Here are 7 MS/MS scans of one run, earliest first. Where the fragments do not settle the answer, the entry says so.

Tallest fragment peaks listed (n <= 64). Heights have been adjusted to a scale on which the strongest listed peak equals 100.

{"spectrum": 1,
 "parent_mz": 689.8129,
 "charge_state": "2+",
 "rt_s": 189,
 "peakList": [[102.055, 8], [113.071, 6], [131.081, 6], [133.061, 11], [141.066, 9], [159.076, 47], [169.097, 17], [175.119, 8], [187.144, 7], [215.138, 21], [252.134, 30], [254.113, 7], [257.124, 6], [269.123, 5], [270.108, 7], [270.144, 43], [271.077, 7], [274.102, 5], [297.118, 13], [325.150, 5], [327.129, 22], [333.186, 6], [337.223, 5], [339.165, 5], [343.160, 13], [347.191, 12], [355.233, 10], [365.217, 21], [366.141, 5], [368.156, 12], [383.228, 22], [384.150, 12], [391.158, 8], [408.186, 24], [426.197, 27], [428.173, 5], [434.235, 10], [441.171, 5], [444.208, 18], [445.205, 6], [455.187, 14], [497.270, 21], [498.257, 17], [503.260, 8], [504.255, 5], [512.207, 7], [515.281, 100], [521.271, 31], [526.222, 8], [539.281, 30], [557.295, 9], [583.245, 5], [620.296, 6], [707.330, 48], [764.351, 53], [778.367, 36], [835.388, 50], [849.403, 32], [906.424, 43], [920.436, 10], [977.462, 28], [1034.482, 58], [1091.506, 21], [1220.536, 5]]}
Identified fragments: 175.119 -> y1+; 333.186 -> y3+; 434.235 -> y4+; 620.296 -> y5+; 707.330 -> y6+; 764.351 -> y7+; 835.388 -> y8+; 906.424 -> y9+; 977.462 -> y10+; 1034.482 -> y11+; 1091.506 -> y12+; 1220.536 -> y13+; 159.076 -> b2+; 445.205 -> y9-NH3++; 141.066 -> b2-H2O+; 270.108 -> b3-H2O+; 327.129 -> b4-H2O+; 384.150 -> b5-H2O+; 455.187 -> b6-H2O+; 526.222 -> b7-H2O+; 131.081 -> a2+; 257.124 -> internal GGAA; 274.102 -> internal SE[Carbamidomethyl]; 102.055 -> immonium E
Peptide call: ASEGGAAAGSE[Carbamidomethyl]TSAR
Match confidence: medium

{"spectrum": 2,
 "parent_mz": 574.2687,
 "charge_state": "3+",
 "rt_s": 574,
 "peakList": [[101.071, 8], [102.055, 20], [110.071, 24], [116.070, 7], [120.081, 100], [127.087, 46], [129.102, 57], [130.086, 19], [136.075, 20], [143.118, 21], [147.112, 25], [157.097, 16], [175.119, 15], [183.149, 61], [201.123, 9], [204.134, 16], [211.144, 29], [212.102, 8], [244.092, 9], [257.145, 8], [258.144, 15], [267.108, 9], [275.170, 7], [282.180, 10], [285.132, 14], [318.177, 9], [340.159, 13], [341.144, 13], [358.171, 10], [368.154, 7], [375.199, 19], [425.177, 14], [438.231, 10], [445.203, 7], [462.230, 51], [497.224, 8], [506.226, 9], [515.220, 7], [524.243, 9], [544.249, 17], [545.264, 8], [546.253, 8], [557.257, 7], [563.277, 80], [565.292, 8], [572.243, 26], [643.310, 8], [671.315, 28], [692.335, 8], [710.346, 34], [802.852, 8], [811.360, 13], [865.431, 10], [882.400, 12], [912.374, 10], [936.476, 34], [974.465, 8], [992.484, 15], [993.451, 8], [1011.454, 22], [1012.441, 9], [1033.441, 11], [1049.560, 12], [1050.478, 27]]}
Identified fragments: 147.112 -> y1+; 204.134 -> y2+; 318.177 -> y3+; 375.199 -> y4+; 462.230 -> y5+; 563.277 -> y6+; 710.346 -> y7+; 1050.478 -> y10+; 811.360 -> y15++; 157.097 -> b2+; 258.144 -> b3+; 524.243 -> b5+; 671.315 -> b6+; 882.400 -> b8+; 1011.454 -> b9+; 506.226 -> b9++; 130.086 -> y1-NH3+; 358.171 -> y4-NH3+; 445.203 -> y5-NH3+; 545.264 -> y6-H2O+; 546.253 -> y6-NH3+; 692.335 -> y7-H2O+; 1033.441 -> y10-NH3+; 802.852 -> y15-NH3++; 993.451 -> b9-H2O+; 497.224 -> b9-H2O++; 129.102 -> a2+; 212.102 -> internal PN; 244.092 -> internal NE; 267.108 -> internal EH; 285.132 -> internal HF; 341.144 -> internal PNE; 368.154 -> internal TEH; 425.177 -> internal GTEH; 515.220 -> internal TEHF; 102.055 -> immonium E; 110.071 -> immonium H; 120.081 -> immonium F
Peptide call: VGTEHFPNEFTSGNGK
Match confidence: high

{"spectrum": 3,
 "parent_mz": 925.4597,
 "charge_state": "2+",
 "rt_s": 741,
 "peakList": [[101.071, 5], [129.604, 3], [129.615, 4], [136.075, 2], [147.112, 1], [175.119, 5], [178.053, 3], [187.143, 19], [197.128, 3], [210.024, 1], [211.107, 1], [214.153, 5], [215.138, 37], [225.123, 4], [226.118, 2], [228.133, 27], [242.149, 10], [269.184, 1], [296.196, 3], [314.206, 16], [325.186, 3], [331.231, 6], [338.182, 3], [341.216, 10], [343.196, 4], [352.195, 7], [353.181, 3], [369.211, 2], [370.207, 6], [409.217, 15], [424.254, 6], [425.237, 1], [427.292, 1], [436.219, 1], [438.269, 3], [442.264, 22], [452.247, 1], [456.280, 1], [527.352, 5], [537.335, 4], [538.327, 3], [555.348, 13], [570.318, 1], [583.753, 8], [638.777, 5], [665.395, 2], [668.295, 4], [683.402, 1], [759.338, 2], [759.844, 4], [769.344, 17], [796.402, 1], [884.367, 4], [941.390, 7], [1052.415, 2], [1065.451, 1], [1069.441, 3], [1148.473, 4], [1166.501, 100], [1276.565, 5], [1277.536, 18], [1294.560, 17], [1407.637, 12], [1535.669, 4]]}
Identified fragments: 175.119 -> y1+; 338.182 -> y2+; 409.217 -> y3+; 668.295 -> y6+; 769.344 -> y7+; 884.367 -> y8+; 941.390 -> y9+; 1069.441 -> y10+; 1166.501 -> y11+; 583.753 -> y11++; 1294.560 -> y12+; 1407.637 -> y13+; 215.138 -> b2+; 314.206 -> b3+; 442.264 -> b4+; 555.348 -> b5+; 683.402 -> b6+; 1052.415 -> y10-NH3+; 1277.536 -> y12-NH3+; 638.777 -> y12-H2O++; 759.844 -> y14-NH3++; 197.128 -> b2-H2O+; 296.196 -> b3-H2O+; 424.254 -> b4-H2O+; 425.237 -> b4-NH3+; 537.335 -> b5-H2O+; 538.327 -> b5-NH3+; 665.395 -> b6-H2O+; 187.143 -> a2+; 527.352 -> a5+; 214.153 -> internal QI-CO; 226.118 -> internal QP; 228.133 -> internal VQ; 242.149 -> internal QI; 341.216 -> internal LVQ; 370.207 -> internal QIQ; 101.071 -> immonium Q; 136.075 -> immonium Y
Peptide call: TLVQIQPQGDTGSDAYR at M+1
Match confidence: high

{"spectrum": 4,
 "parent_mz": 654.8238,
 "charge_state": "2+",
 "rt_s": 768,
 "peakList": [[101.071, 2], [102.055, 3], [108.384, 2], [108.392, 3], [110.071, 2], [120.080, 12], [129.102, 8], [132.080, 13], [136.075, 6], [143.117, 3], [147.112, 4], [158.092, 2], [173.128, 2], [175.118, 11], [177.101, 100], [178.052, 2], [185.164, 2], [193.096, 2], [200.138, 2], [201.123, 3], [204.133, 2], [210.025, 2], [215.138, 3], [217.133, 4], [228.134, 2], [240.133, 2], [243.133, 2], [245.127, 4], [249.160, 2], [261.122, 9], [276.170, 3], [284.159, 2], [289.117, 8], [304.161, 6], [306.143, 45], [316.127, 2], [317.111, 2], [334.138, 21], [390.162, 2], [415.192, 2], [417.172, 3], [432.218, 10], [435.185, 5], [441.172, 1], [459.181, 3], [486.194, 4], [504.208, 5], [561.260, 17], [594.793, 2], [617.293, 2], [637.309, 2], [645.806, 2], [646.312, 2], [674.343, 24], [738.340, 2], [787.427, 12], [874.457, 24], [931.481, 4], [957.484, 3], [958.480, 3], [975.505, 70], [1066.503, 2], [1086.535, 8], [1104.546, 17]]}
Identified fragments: 175.118 -> y1+; 304.161 -> y2+; 432.218 -> y3+; 561.260 -> y4+; 674.343 -> y5+; 787.427 -> y6+; 874.457 -> y7+; 975.505 -> y8+; 1104.546 -> y9+; 334.138 -> b2+; 435.185 -> b3+; 158.092 -> y1-NH3+; 415.192 -> y3-NH3+; 958.480 -> y8-NH3+; 1086.535 -> y9-H2O+; 316.127 -> b2-H2O+; 417.172 -> b3-H2O+; 504.208 -> b4-H2O+; 617.293 -> b5-H2O+; 177.101 -> a1+; 306.143 -> a2+; 646.312 -> precursor-NH3++; 173.128 -> internal SL-CO; 201.123 -> internal SL; 215.138 -> internal IE-CO; 243.133 -> internal IE; 101.071 -> immonium Q; 102.055 -> immonium E; 120.080 -> immonium F
Peptide call: [Carbamidomethyl]-FETSLIEQER
Match confidence: medium

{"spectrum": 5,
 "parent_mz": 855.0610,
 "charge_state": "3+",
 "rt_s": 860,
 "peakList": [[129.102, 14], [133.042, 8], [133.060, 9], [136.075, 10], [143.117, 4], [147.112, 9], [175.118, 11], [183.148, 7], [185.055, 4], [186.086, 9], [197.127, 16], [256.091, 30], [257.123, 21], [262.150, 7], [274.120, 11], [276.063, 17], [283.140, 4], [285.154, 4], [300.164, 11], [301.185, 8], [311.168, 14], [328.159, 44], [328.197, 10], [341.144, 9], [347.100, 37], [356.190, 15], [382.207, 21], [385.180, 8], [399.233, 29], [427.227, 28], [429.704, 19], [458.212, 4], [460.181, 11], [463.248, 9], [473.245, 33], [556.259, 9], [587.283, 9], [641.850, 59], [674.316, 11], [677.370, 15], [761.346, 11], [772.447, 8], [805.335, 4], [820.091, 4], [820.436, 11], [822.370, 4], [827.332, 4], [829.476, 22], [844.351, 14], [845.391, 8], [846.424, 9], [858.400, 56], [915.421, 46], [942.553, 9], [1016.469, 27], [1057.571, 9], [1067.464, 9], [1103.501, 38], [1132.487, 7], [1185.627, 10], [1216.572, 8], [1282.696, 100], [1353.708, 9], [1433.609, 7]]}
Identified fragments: 175.118 -> y1+; 262.150 -> y2+; 473.245 -> y4+; 587.283 -> y5+; 674.316 -> y6+; 761.346 -> y7+; 858.400 -> y8+; 429.704 -> y8++; 915.421 -> y9+; 458.212 -> y9++; 1016.469 -> y10+; 1103.501 -> y11+; 1216.572 -> y12+; 276.063 -> b2+; 347.100 -> b3+; 460.181 -> b4+; 844.351 -> b8+; 827.332 -> b8-NH3+; 285.154 -> internal ING; 356.190 -> internal AING; 385.180 -> internal NGNV; 133.042 -> immonium C(cam)
Peptide call: DC[Carbamidomethyl]AINGNVITAGC[Carbamidomethyl]ISTGPSSNPNSR at M+1
Match confidence: high

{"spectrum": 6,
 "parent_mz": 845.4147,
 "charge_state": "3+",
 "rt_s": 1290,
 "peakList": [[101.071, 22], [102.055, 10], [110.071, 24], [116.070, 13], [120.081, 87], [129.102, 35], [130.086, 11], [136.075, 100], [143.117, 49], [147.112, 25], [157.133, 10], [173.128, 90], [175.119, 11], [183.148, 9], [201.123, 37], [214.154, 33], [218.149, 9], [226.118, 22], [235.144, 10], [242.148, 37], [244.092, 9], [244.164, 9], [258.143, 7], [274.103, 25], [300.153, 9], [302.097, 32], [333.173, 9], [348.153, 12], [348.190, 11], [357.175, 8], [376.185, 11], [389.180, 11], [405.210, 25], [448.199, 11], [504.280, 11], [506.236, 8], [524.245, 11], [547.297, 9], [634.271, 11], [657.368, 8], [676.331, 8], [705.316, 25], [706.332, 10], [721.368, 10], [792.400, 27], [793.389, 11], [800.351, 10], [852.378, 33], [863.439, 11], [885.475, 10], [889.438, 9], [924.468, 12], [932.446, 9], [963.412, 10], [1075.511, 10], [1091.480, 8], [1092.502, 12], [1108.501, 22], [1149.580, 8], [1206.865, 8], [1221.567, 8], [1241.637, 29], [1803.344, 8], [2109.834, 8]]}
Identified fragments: 147.112 -> y1+; 218.149 -> y2+; 333.173 -> y3+; 448.199 -> y4+; 634.271 -> y5+; 705.316 -> y6+; 852.378 -> y7+; 1108.501 -> y9+; 1221.567 -> y10+; 201.123 -> b2+; 924.468 -> b9+; 1149.580 -> b11+; 129.102 -> y1-H2O+; 130.086 -> y1-NH3+; 963.412 -> y8-NH3+; 1091.480 -> y9-NH3+; 793.389 -> b8-H2O+; 1092.502 -> b19-NH3++; 173.128 -> a2+; 214.154 -> internal LQ-CO; 226.118 -> internal PQ; 242.148 -> internal LQ; 302.097 -> internal DDA; 389.180 -> internal PQY; 405.210 -> internal QYL; 101.071 -> immonium Q; 110.071 -> immonium H; 120.081 -> immonium F; 136.075 -> immonium Y
Peptide call: SLSIN[Deamidated]GHTIPQYLQQFAWDDAK at M+1
Match confidence: fairly high

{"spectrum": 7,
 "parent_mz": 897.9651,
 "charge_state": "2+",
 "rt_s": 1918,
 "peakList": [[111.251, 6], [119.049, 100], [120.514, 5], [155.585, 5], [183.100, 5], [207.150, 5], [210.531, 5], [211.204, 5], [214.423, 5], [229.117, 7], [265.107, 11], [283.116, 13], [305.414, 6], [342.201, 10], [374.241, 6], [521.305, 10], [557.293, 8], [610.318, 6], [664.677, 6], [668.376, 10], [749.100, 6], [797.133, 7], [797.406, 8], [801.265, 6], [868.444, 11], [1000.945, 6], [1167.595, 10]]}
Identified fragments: 374.241 -> y3+; 521.305 -> y4+; 668.376 -> y5+; 797.406 -> y6+; 868.444 -> y7+; 1167.595 -> y10+; 229.117 -> b2+; 342.201 -> b3+; 557.293 -> b5+; 610.318 -> b6-H2O+
Peptide call: [Formyl]-SLLNTADALAEFFNIK
Match confidence: medium
Lower-ranked matches: S[Formyl]LLNTADALAEFFNIK (very low)

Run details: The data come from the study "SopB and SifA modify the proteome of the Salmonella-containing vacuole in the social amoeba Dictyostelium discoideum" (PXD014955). Species in the dataset: Dictyostelium discoideum and Salmonella enterica subsp. enterica serovar Typhimurium str. 14028S. Conditions of this sample: fraction: gel slice 6. Cleaved with trypsin. Recorded with HCD fragmentation (instrument: Q Exactive).